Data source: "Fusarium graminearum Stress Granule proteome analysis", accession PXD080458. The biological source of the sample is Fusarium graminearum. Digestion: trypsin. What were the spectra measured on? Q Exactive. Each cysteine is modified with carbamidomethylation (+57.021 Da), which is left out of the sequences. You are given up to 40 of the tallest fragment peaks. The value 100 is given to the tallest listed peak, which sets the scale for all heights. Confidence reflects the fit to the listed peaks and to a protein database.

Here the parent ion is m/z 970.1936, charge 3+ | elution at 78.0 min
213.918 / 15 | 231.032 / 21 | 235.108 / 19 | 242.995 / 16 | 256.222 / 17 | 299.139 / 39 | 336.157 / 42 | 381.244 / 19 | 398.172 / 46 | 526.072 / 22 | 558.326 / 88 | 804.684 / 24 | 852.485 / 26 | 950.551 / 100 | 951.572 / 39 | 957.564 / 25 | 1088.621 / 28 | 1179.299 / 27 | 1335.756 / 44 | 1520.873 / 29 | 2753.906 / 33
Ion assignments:
558.33,y5+
1335.76,y12+
852.49,y16++
950.55,y18++
1088.62,y20++
336.16,b3+
235.11,int AY
398.17,int AYY
Best hit: TAYYSFYLPVALALHQLNLATPSNLK
Estimated confidence: 0.60
Runners-up: anything else [0.40]
Precursor neutral mass: 2907.559 Da